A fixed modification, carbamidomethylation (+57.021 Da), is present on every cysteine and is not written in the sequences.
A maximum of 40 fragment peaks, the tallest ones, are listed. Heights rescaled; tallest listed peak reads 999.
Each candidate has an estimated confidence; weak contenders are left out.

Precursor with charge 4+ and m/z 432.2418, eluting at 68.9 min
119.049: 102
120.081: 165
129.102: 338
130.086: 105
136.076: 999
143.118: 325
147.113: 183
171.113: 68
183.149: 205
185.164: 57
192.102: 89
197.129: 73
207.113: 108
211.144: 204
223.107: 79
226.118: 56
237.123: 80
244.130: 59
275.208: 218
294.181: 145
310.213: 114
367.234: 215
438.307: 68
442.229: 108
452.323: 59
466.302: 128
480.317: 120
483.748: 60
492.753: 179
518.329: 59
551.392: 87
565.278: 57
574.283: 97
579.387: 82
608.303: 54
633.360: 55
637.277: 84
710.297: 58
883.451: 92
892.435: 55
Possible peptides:
  VPLVGLYTSYDKDKK, very strong
Modified residues: none
Elemental formula: C80H128N18O24
Theoretical neutral mass: 1724.9349 Da
Precursor error: +1.9 ppm
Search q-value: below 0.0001
Protein match: Protein disulfide-isomerase (NEMVEDRAFT_v1g193399, A7STM8)
Location: 392-406
Neutral mass: 1724.938 Da
Residues the ladder does not order: V1-P2, V4-G5, S9-Y10, K12-D13
Annotation:
mz,ion
147.113,y1
275.208,y2
518.329,y4
633.360,y5
883.451,y7
442.229,y7²⁺
492.753,y8²⁺
574.283,y9²⁺
197.129,b2
310.213,b3
466.302,b5
579.387,b6
129.102,y1-H2O
130.086,y1-NH3
483.748,y8-H2O²⁺
565.278,y9-H2O²⁺
438.307,a5
551.392,a6
143.118,int GL-CO
171.113,int GL
183.149,int PL-CO
211.144,int PL
244.130,int DK
367.234,int PLVG
480.317,int PLVGL
136.076,immonium Y

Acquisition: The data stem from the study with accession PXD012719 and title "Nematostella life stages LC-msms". The biological material was derived from Nematostella vectensis. The enzyme used for digestion was trypsin. Fragmentation by HCD; spectra measured on Q Exactive.